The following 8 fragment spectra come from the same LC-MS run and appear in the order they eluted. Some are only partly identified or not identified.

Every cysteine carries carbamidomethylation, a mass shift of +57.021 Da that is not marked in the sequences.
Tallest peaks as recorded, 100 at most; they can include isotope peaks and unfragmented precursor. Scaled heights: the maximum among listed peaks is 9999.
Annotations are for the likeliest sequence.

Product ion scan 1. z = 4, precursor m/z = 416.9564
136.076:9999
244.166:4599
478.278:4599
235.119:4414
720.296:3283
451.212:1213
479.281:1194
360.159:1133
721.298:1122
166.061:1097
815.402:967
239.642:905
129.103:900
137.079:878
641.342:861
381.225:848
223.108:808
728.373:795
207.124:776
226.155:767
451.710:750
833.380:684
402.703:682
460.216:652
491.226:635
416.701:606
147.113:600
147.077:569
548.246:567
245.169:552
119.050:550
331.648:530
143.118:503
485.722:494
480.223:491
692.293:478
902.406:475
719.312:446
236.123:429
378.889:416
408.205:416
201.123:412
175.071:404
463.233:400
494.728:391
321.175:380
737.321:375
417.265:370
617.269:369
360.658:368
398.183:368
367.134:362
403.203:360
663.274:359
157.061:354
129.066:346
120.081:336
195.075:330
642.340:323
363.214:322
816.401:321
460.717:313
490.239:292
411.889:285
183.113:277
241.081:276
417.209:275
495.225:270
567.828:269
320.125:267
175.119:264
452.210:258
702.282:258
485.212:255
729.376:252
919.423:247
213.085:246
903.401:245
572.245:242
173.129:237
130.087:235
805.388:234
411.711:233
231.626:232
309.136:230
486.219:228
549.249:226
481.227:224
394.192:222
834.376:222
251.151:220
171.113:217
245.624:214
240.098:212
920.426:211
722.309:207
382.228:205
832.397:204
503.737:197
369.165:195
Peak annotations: y1 +K 147.113; y2 +P 244.166; y3 +H 381.225; y4 +P 478.278; y4++ 239.642; y5 +Y 641.342; y5++ 321.175; y6 +S 728.373; y7 +S 815.402; y7++ 408.205; b7 737.321; b7++ 369.165; y1-H2O 129.103; y1-NH3 130.087; y2-H2O 226.155; y3-H2O 363.214; b2-H2O 240.098; b2-NH3 241.081; b4-H2O 490.239; b4-NH3 491.226; b4-H2O++ 245.624; b5-NH3 548.246; b6-NH3 663.274; b6-H2O++ 331.648; b7-H2O 719.312; b7-NH3 720.296; b7-H2O++ 360.159; b8-H2O 832.397; b8-NH3 833.380; b9-H2O 919.423; b9-H2O++ 460.216; b10-H2O++ 503.737; internal GL-CO 143.118; internal SS-CO 147.077; internal SS-H2O 157.061; internal GL 171.113; internal LS-CO 173.129; internal SS 175.071; internal LS-H2O 183.113; internal LS 201.123; internal PH-CO 207.124; internal PH 235.119; internal IH 251.151; internal HGN[+0.9840]G 367.134; internal YPH 398.183; internal LSSY 451.212; internal SYPH 485.212; immonium Y 136.076; immonium Y isotope 137.079; internal PH isotope 236.123; y2 isotope 245.169; b7-H2O++ isotope 360.658; y3 isotope 382.228; internal LSSY isotope 452.210; b9-H2O++ isotope 460.717; y4 isotope 479.281; b5-NH3 isotope 549.249; y5 isotope 642.340; b7-NH3 isotope 721.298; b7-NH3 2nd isotope 722.309; y6 isotope 729.376; y7 isotope 816.401; b8-NH3 isotope 834.376; b9-H2O isotope 920.426
Possible peptides:
1. QEIHGN[+0.9840]GLSSYPHPK [0.95]

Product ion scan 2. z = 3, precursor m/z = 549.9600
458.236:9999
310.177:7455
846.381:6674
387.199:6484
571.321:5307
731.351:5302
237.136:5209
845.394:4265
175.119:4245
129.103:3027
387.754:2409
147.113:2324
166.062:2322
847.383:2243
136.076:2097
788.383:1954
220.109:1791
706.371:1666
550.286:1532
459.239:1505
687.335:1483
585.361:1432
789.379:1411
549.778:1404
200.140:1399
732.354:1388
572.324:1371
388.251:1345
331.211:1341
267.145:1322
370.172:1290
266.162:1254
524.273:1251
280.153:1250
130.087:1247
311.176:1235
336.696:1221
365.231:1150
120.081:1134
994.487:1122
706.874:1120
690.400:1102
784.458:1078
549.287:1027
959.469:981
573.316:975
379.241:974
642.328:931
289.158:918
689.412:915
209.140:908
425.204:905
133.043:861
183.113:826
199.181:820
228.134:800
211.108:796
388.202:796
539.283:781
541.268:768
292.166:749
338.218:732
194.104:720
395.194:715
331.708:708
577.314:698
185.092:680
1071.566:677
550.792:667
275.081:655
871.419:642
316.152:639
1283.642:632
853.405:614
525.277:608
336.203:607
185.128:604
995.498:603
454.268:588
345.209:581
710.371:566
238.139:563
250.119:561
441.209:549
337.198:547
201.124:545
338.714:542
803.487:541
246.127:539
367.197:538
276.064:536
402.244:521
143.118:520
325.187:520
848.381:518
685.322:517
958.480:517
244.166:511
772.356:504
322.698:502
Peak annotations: y1 +R 175.119; y3 +PD 387.199; y3++ 194.104; y4 +A 458.236; y5 +L 571.321; y6 +C 731.351; y7 +N 845.394; y8 +I 958.480; y9 +L 1071.566; y11 +PN[+0.9840] 1283.642; y11++ 642.328; y12++ +K 706.371; b2 +VH 237.136; b3 +K 365.231; b5 +PN[+0.9840] 577.314; b5++ 289.158; b6 +L 690.400; b7 +I 803.487; b7++ 402.244; b9++ +NC 539.283; y3-NH3 370.172; y4-NH3 441.209; b5-H2O++ 280.153; b6-H2O++ 336.696; a2 209.140; internal LA 185.128; internal IN-CO 200.140; internal IN 228.134; internal HK 266.162; internal NC 275.081; internal KPN[+0.9840]L 454.268; immonium C(cam) 133.043; b2 isotope 238.139; b6-H2O++ isotope 337.198; y3 isotope 388.202; y4 isotope 459.239; y5 isotope 572.324; y12++ isotope 706.874; y6 isotope 732.354
Possible peptides:
1. VHKPN[+0.9840]LINCLAPDR [0.95]

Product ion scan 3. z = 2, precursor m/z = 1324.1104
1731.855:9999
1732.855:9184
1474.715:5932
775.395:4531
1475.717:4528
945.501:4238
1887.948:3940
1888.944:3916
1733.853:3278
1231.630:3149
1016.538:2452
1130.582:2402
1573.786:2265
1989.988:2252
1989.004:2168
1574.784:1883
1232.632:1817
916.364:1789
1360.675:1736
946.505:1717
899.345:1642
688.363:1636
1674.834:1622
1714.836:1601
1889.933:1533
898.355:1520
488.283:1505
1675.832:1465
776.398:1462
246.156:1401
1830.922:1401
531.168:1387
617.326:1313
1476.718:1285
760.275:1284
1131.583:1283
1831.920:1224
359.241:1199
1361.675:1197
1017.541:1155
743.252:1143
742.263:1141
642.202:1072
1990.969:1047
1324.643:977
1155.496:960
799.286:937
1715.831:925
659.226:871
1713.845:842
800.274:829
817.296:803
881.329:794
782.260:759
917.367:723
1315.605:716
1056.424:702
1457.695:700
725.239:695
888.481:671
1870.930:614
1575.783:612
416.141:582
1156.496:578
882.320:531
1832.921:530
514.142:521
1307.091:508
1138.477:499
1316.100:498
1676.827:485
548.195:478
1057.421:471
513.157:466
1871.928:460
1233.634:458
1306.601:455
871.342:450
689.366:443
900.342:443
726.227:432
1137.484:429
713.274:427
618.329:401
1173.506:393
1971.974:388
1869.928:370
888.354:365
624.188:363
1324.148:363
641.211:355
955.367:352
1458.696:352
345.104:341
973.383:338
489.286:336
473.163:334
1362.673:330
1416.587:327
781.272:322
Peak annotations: y2 +AR 246.156; y3 +L 359.241; y4 +E 488.283; y5 +E 617.326; y6 +A 688.363; y7 +S 775.395; y8 +L 888.481; y9 +G 945.501; y10 +A 1016.538; y11 +N 1130.582; y12 +T 1231.630; y13 +E 1360.675; y14 +N 1474.715; y15 +V 1573.786; y16 +T 1674.834; y17 +G 1731.855; y18 +V 1830.922; y19 +G 1887.948; y20 +T 1989.004; b4 416.141; b5 +D 531.168; b6 +Q 659.226; b7 +T 760.275; b8 +G 817.296; b9 +V 916.364; b10 +G 973.383; b12 +TV 1173.506; b14 +NE 1416.587; y14-NH3 1457.695; y17-H2O 1713.845; y17-NH3 1714.836; y19-H2O 1869.928; y19-NH3 1870.930; y20-NH3 1971.974; b5-H2O 513.157; b5-NH3 514.142; b6-H2O 641.211; b6-NH3 642.202; b7-H2O 742.263; b7-NH3 743.252; b8-H2O 799.286; b8-NH3 800.274; b9-H2O 898.355; b9-NH3 899.345; b11-H2O 1056.424; b12-H2O 1155.496; prec-NH3++ 1315.605; internal DND 345.104; internal DNDQ 473.163; y4 isotope 489.286; y5 isotope 618.329; y6 isotope 689.366; y7 isotope 776.398; b9-NH3 isotope 900.342; b9 isotope 917.367; y9 isotope 946.505; y10 isotope 1017.541; b11-H2O isotope 1057.421; y11 isotope 1131.583; b12-H2O isotope 1156.496; y12 isotope 1232.632; y12 2nd isotope 1233.634; prec-NH3++ isotope 1316.100; y13 isotope 1361.675; y13 2nd isotope 1362.673; y14-NH3 isotope 1458.696; y14 isotope 1475.717; y14 2nd isotope 1476.718; y15 isotope 1574.784; y15 2nd isotope 1575.783; y16 isotope 1675.832; y16 2nd isotope 1676.827; y17-NH3 isotope 1715.831; y17 isotope 1732.855; y17 2nd isotope 1733.853; y18 isotope 1831.920; y18 2nd isotope 1832.921; y19-NH3 isotope 1871.928; y19 isotope 1888.944; y19 2nd isotope 1889.933; y20 isotope 1989.988; y20 2nd isotope 1990.969
Possible peptides:
1. N[+0.9840]ADNDQTGVGTVNETNAGLSAEELAR [0.90]
2. NADN[+0.9840]DQTGVGTVNETNAGLSAEELAR [0.05]
The doubt is over which residue is modified.

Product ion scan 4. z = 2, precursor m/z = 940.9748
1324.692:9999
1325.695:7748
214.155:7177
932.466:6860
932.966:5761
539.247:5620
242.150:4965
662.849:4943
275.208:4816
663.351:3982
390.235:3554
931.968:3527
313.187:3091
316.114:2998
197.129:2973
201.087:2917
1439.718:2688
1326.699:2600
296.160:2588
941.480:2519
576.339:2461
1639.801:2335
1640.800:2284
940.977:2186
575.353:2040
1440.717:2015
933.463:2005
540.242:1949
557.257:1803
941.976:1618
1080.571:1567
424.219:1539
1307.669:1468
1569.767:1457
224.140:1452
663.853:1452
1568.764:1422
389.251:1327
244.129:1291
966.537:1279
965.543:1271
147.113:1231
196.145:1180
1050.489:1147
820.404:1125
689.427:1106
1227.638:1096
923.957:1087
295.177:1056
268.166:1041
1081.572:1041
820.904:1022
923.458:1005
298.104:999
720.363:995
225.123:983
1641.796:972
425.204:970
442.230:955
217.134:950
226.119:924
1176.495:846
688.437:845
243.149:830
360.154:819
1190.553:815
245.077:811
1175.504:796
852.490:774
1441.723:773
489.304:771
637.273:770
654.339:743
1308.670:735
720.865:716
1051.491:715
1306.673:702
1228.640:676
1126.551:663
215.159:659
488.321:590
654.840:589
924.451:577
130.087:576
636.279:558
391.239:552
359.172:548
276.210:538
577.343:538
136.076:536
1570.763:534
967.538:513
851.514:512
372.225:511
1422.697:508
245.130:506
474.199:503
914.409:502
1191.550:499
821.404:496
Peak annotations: y1 +K 147.113; y2 +K 275.208; y3 +N 389.251; y4 +V 488.321; y5 +S 575.353; y6 +L 688.437; y8 +NY 965.543; y9 +N[+0.9840] 1080.571; y10 +F 1227.638; y11 +P 1324.692; y11++ 662.849; y12 +D 1439.718; y12++ 720.363; y13 +E 1568.764; y14 +A 1639.801; y14++ 820.404; b2 +QL 242.150; b3 +A 313.187; b4 +E 442.230; b5 +D 557.257; y1-NH3 130.087; y3-NH3 372.225; y11-H2O 1306.673; y11-NH3 1307.669; y11-NH3++ 654.339; y12-NH3 1422.697; b2-H2O 224.140; b2-NH3 225.123; b3-H2O 295.177; b3-NH3 296.160; b4-H2O 424.219; b4-NH3 425.204; b5-H2O 539.247; b10-H2O 1175.504; b10-NH3 1176.495; a2 214.155; prec-H2O++ 931.968; prec-NH3++ 932.466; prec++ 940.977; internal AE 201.087; internal PF-CO 217.134; internal NK 243.149; internal ED 245.077; internal PF 245.130; internal AED-H2O 298.104; internal AED 316.114; internal DPF 360.154; internal PFN[+0.9840]N 474.199; immonium Y 136.076; a2 isotope 215.159; y2 isotope 276.210; b5-H2O isotope 540.242; y11-NH3++ isotope 654.840; y11++ isotope 663.351; y11++ 2nd isotope 663.853; y12++ isotope 720.865; y14++ isotope 820.904; y14++ 2nd isotope 821.404; prec-NH3++ isotope 932.966; prec-NH3++ 2nd isotope 933.463; prec++ isotope 941.480; prec++ 2nd isotope 941.976; y8 isotope 966.537; y8 2nd isotope 967.538; y9 isotope 1081.572; y10 isotope 1228.640; y11-NH3 isotope 1308.670; y11 isotope 1325.695; y11 2nd isotope 1326.699; y12 isotope 1440.717; y12 2nd isotope 1441.723; y13 isotope 1569.767; y13 2nd isotope 1570.763; y14 isotope 1640.800; y14 2nd isotope 1641.796
Possible peptides:
1. QLAEDPFN[+0.9840]NYLSVNKK [0.55]
2. QLAEDPFNN[+0.9840]YLSVNKK [0.20]
3. QLAEDPFNNYLSVN[+0.9840]KK [0.20]
The doubt is over which residue is modified.

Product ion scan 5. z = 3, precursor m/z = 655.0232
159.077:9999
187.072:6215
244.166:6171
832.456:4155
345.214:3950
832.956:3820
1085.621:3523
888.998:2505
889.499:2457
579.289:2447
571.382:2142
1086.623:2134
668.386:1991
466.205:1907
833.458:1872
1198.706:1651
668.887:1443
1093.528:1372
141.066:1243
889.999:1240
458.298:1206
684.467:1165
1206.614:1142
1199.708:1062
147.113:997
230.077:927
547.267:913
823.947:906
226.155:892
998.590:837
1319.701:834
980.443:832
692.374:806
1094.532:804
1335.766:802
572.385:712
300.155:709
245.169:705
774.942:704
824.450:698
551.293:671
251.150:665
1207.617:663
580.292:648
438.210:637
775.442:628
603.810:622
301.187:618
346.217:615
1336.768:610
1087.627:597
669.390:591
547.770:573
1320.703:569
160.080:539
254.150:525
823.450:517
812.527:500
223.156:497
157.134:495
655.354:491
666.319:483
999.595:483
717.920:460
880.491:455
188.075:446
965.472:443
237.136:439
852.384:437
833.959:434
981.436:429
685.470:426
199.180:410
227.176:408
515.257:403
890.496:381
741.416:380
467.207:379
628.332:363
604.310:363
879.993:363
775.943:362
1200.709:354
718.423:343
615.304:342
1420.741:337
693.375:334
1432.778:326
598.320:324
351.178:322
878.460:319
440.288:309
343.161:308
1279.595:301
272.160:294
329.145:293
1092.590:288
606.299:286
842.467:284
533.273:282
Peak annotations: y1 +K 147.113; y2 +P 244.166; y3 +T 345.214; y4 +I 458.298; y5 +L 571.382; y6 +I 684.467; y7 +Q 812.527; y9 +GE 998.590; y10 +S 1085.621; y11 +I 1198.706; y12 +H 1335.766; y12++ 668.386; y13++ +V 717.920; y14++ +N 774.942; y15++ +N[+0.9840] 832.456; y16++ +L 888.998; b2 +DA 187.072; b3 +L 300.155; b9 965.472; b12 +GEQ 1279.595; y2-H2O 226.155; y4-H2O 440.288; y15-H2O++ 823.450; y15-NH3++ 823.947; y16-H2O++ 879.993; y16-NH3++ 880.491; a2 159.077; a3 272.160; internal IL-CO 199.180; internal HI-CO 223.156; internal IL 227.176; internal N[+0.9840]N 230.077; internal VH 237.136; internal HI 251.150; internal N[+0.9840]NV 329.145; internal LN[+0.9840]N 343.161; internal NVH 351.178; internal N[+0.9840]NVH 466.205; a2 isotope 160.080; b2 isotope 188.075; y2 isotope 245.169; y3 isotope 346.217; internal N[+0.9840]NVH isotope 467.207; y5 isotope 572.385; y12++ isotope 668.887; y12++ 2nd isotope 669.390; y6 isotope 685.470; y13++ isotope 718.423; y14++ isotope 775.442; y14++ 2nd isotope 775.943; y15-NH3++ isotope 824.450; y15++ isotope 832.956; y15++ 2nd isotope 833.458; y15++ 3rd isotope 833.959; y16++ isotope 889.499; y16++ 2nd isotope 889.999; y16++ 3rd isotope 890.496; y9 isotope 999.595; y10 isotope 1086.623; y10 2nd isotope 1087.627; y11 isotope 1199.708; y11 2nd isotope 1200.709; y12 isotope 1336.768
Possible peptides:
1. DALN[+0.9840]NVHISGEQILITPK [0.90]
2. DALNN[+0.9840]VHISGEQILITPK [0.10]
The doubt is over which residue is modified.

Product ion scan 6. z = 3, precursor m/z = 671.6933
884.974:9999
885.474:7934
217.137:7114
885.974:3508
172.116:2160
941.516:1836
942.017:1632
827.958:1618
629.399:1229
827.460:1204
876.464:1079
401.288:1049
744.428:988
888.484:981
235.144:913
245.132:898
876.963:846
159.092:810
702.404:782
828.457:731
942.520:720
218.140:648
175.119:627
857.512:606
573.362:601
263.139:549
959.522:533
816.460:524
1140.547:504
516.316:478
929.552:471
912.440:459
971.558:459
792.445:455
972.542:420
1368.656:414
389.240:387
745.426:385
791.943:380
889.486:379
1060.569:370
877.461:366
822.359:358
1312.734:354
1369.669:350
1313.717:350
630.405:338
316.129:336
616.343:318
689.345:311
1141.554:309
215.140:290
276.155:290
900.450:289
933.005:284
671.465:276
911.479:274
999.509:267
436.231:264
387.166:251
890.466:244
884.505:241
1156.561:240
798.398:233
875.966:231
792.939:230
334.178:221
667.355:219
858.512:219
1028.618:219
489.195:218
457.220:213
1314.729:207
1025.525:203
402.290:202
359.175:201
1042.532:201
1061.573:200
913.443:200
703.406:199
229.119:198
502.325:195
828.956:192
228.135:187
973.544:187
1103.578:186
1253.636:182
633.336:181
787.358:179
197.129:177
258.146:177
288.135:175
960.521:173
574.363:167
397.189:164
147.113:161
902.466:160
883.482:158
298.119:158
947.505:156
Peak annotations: y1 +R 175.119; y3 +LL 401.288; y4 +D 516.316; y5 +L 629.399; y6 +D 744.428; y7 +L 857.512; y8 +N 971.558; y11 +PIM 1312.734; y14++ +AN[+0.9840]R 827.958; y15++ +N 884.974; y16++ +I 941.516; b2 +MI 245.132; b3 +N 359.175; b7 798.398; b8 +I 911.479; b10 +MN 1156.561; y15-H2O++ 875.966; y15-NH3++ 876.464; y16-NH3++ 933.005; a2 217.137; a8 883.482; internal IN 228.135; internal LD 229.119; internal NAN[+0.9840]R 457.220; a2 isotope 218.140; y3 isotope 402.290; y5 isotope 630.405; y6 isotope 745.426; y14++ isotope 828.457; y14++ 2nd isotope 828.956; y7 isotope 858.512; y15-NH3++ isotope 876.963; y15-NH3++ 2nd isotope 877.461; y15++ isotope 885.474; y15++ 2nd isotope 885.974; y16++ isotope 942.017; y16++ 2nd isotope 942.520; y11 isotope 1313.717; y11 2nd isotope 1314.729
Possible peptides:
1. MINAN[+0.9840]RPIMNLDLDLLR [0.80]
2. MIN[+0.9840]ANRPIMNLDLDLLR [0.15]
The doubt is over which residue is modified.

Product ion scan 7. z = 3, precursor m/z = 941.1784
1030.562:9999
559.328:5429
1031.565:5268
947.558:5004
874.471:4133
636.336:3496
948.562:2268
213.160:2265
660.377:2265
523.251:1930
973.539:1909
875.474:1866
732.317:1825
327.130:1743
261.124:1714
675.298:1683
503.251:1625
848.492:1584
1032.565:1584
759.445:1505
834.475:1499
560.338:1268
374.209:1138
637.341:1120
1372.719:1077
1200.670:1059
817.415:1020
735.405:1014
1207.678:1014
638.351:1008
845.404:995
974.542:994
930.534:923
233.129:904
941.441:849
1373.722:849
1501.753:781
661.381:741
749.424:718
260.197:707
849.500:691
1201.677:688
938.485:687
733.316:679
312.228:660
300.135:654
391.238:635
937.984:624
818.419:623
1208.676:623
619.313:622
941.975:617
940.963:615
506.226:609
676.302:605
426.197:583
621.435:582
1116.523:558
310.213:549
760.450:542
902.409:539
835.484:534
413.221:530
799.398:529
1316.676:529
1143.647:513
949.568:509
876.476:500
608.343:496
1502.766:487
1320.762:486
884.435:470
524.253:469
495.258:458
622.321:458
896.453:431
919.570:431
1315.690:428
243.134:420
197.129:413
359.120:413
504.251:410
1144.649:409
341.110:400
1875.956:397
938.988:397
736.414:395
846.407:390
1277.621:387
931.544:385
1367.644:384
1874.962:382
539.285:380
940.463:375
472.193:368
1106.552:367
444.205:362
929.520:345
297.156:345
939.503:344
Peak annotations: y2 +LK 260.197; y3 +M 391.238; y5 +PA 559.328; y6 +T 660.377; y7 +V 759.445; y8 +D 874.471; y9 +V 973.539; y10 +G 1030.562; y11 +I 1143.647; y12 +G 1200.670; y13 +D 1315.690; y14 +G 1372.719; y15 +E 1501.753; y18 +PYI 1874.962; y18++ 937.984; b2 +LV 213.160; b3 +V 312.228; b7 735.405; b8 +V 834.475; b9 +I 947.558; b11 +PY 1207.678; b12 +I 1320.762; y3-NH3 374.209; b9-NH3 930.534; a9 919.570; internal VP 197.129; internal PY-CO 233.129; internal IE 243.134; internal PY 261.124; internal PAM 300.135; internal PVI 310.213; internal PN[+0.9840]N 327.130; internal EGDG 359.120; internal PAML 413.221; internal VPN[+0.9840]N 426.197; internal PYIE 503.251; internal PN[+0.9840]NPV 523.251; internal PN[+0.9840]NPVI 636.336; internal PYIEGD 675.298; internal PYIE isotope 504.251; internal PN[+0.9840]NPV isotope 524.253; y5 isotope 560.338; internal PN[+0.9840]NPVI isotope 637.341; y6 isotope 661.381; internal PYIEGD isotope 676.302; b7 isotope 736.414; y7 isotope 760.450; b8 isotope 835.484; y8 isotope 875.474; y8 2nd isotope 876.476; b9-NH3 isotope 931.544; y18++ isotope 938.485; y18++ 2nd isotope 938.988; y18++ 3rd isotope 939.503; b9 isotope 948.562; b9 2nd isotope 949.568; y9 isotope 974.542; y10 isotope 1031.565; y10 2nd isotope 1032.565; y11 isotope 1144.649; y12 isotope 1201.677; b11 isotope 1208.676; y13 isotope 1316.676; y14 isotope 1373.722; y15 isotope 1502.766; y18 isotope 1875.956
Possible peptides:
1. LVVPN[+0.9840]NPVIPYIEGDGIGVDVTPAMLK [0.65]
2. LVVPNN[+0.9840]PVIPYIEGDGIGVDVTPAMLK [0.30]
The doubt is over which residue is modified.

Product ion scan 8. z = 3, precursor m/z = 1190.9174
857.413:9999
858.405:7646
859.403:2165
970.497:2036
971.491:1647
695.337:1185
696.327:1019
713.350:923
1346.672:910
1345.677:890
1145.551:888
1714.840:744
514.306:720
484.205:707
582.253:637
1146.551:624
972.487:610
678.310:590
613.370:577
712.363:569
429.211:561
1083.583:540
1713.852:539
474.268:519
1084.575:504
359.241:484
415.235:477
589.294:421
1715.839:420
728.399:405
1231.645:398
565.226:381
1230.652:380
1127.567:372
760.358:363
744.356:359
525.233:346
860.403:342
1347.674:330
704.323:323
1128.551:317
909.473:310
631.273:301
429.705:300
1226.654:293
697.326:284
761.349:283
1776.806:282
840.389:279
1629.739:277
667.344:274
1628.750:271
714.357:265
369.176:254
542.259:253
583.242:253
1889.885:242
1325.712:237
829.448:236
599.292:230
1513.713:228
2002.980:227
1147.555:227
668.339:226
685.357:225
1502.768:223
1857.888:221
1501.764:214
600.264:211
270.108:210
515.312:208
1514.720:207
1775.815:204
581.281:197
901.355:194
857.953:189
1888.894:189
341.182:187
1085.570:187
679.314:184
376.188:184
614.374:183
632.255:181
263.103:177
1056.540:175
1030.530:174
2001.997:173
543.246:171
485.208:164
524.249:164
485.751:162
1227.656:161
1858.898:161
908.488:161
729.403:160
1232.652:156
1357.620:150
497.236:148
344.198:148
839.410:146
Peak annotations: y3 +AIR 359.241; y4 +D 474.268; y5 +D 589.294; y7 +GN 760.358; y8 +P 857.413; y8++ 429.211; y9 +I 970.497; y9++ 485.751; y10 +I 1083.583; y11 +F 1230.652; y12 +D 1345.677; y14 +GV 1501.764; y16 +PD 1713.852; b5 543.246; b6 +G 600.264; b7 +I 713.350; b9 +PV 909.473; b10 +F 1056.540; b11 +A 1127.567; b12 +V 1226.654; b13 +V 1325.712; b18 1857.888; y8-H2O 839.410; y8-NH3 840.389; b5-H2O 525.233; b6-H2O 582.253; b6-NH3 583.242; b7-H2O 695.337; b7-NH3 696.327; a7 685.357; internal DF 263.103; internal PDG 270.108; internal PVF 344.198; internal PDGV 369.176; internal DFI 376.188; internal PVFA 415.235; internal PDGVD 484.205; internal PVFAV 514.306; internal PVFAVV 613.370; internal PDGVDF 631.273; y8++ isotope 429.705; internal PDGVD isotope 485.208; internal PVFAV isotope 515.312; internal PVFAVV isotope 614.374; b7-NH3 isotope 697.326; b7 isotope 714.357; y7 isotope 761.349; y8 isotope 858.405; y8 2nd isotope 859.403; y8 3rd isotope 860.403; y9 isotope 971.491; y9 2nd isotope 972.487; y10 isotope 1084.575; y10 2nd isotope 1085.570; b12 isotope 1227.656; y11 isotope 1231.645; y11 2nd isotope 1232.652; y12 isotope 1346.672; y12 2nd isotope 1347.674; y14 isotope 1502.768; y16 isotope 1714.840; y16 2nd isotope 1715.839; b18 isotope 1858.898
Possible peptides:
1. EAN[+0.9840]NLGIPVFAVVDTNSDPDGVDFIIPGNDDAIR [0.50]
2. EANN[+0.9840]LGIPVFAVVDTNSDPDGVDFIIPGNDDAIR [0.45]
The doubt is over which residue is modified.

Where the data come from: Sample from Photorhabdus laumondii. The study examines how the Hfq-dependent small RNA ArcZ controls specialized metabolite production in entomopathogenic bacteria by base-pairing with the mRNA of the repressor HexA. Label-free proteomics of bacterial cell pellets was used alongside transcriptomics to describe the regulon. The digesting enzyme was trypsin. The mass spectrometer used for acquisition was Q Exactive.